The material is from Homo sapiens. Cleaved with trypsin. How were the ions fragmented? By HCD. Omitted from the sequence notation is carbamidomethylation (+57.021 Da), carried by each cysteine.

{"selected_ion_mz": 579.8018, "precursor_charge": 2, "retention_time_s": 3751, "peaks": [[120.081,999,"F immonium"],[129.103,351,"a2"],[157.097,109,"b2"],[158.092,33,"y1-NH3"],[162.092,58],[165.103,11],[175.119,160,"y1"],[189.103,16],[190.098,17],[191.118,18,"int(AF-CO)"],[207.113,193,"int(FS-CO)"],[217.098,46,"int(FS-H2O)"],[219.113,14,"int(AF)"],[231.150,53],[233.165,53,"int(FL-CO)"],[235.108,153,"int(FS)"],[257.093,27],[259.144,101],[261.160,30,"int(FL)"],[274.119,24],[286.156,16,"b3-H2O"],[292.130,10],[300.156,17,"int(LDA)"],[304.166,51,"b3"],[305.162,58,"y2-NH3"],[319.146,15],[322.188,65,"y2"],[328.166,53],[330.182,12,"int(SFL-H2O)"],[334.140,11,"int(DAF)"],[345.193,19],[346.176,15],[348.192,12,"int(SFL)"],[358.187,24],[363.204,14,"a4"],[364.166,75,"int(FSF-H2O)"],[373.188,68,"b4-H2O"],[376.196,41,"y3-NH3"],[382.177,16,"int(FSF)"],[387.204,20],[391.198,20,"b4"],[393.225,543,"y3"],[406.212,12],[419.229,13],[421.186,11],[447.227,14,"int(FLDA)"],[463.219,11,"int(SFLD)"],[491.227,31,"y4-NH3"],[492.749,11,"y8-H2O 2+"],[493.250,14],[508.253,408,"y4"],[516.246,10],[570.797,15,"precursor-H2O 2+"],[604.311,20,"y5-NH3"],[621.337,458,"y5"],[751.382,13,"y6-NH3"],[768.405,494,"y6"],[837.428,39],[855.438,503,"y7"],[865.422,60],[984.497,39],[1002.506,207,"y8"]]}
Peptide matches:
  GVFSFLDAFR	0.99
Mods: none
Precursor mass error: +1.8 ppm
Share of listed intensity explained: 89%
Bonds covered: 8 of 9
From protein: Amyloid-beta A4 precursor protein-binding family B member 3 (APBB3, O95704)
Position in protein: 468-477
Species: Homo sapiens
Order not fixed by the main ion series: G1-V2